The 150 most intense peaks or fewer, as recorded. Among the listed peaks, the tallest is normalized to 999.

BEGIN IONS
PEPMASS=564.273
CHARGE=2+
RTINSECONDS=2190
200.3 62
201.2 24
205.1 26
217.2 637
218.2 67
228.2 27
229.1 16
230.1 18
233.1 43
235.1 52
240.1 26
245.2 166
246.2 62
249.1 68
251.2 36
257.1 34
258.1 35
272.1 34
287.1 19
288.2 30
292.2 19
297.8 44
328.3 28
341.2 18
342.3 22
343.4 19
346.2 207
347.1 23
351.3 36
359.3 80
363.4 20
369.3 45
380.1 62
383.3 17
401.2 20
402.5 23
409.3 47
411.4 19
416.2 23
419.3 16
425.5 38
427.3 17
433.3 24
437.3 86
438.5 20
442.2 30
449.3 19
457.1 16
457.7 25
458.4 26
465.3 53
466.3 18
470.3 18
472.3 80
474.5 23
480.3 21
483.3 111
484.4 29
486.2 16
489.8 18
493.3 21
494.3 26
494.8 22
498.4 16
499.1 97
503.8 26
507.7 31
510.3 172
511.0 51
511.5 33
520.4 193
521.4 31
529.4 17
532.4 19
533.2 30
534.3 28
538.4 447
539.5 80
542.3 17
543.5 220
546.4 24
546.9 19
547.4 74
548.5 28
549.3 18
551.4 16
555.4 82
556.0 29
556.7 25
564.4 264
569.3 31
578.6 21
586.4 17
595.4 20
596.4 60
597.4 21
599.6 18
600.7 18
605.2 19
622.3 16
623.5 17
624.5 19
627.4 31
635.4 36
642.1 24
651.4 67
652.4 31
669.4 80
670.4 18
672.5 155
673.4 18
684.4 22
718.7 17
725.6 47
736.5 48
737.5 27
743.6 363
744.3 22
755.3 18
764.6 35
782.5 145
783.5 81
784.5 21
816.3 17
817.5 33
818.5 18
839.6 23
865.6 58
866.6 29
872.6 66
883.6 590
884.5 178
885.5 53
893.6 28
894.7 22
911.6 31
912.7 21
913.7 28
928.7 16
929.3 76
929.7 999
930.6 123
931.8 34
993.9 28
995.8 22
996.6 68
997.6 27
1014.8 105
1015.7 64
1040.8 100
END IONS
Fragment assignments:
483.3	y4
596.4	y5
883.6	y8
1014.8	y9
245.2	b2
499.1	y9-H2O²⁺
217.2	a2
346.2	y3 or b3
782.5	y7 or b7
555.4	precursor-H2O²⁺
484.4	y4+i
597.4	y5+i
884.5	y8+i
1015.7	y9+i
Peptide call: LMTGELHPTE (prob. 99%)
Cleavages seen: 4 of 9 | Source protein: ABC transporter F family member 1 (ABCF1, Q9FJH6) | Taxon: Arabidopsis thaliana | Measured neutral mass: 1126.531 Da

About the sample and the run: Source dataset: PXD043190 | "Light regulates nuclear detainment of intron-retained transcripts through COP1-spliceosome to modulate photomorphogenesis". Organism of origin: Arabidopsis thaliana. Conditions of this sample: genotype: DCS4 overexpression (Flag tag); treatment: immunoprecipitation bait DCS4 (Flag tag). The proteins had been digested by trypsin. Mass spectrometer Orbitrap Fusion, fragmentation HCD. Fragment tolerance: 0.5 m/z.